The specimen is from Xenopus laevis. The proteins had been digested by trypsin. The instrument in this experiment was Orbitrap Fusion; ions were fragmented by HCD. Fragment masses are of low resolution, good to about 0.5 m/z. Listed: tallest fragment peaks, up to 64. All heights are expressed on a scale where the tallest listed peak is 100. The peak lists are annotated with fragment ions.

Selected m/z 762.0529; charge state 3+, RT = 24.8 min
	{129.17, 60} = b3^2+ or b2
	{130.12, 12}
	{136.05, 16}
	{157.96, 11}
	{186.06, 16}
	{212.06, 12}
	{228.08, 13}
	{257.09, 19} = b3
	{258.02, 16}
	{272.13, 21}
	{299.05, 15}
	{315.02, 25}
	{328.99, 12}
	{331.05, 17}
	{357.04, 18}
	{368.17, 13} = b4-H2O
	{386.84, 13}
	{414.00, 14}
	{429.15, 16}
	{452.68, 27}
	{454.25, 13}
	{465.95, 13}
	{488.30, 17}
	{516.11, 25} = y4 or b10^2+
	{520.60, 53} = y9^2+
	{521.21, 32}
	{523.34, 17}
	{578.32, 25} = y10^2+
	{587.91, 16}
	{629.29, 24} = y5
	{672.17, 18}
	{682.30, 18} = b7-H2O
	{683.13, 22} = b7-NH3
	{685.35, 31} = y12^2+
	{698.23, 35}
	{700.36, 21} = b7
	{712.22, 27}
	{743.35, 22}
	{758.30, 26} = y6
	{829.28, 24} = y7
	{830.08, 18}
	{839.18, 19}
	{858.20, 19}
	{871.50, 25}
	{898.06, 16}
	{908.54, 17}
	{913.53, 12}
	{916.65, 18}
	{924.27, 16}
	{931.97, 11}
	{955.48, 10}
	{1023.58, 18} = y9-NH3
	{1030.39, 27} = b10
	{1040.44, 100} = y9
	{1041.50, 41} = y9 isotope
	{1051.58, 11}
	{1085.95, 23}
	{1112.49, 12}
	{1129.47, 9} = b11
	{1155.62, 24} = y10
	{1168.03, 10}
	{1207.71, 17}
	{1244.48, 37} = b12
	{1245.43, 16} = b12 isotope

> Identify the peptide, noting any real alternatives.
  AGKENAESENVDPNAELKLQK (prob. 99%)

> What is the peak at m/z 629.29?
The peak at m/z 629.29 belongs to y5, i.e. the last 5 residues (LKLQK), charge 1+.

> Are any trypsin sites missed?
Cleavage was missed after K3 and K18, for a total of 2.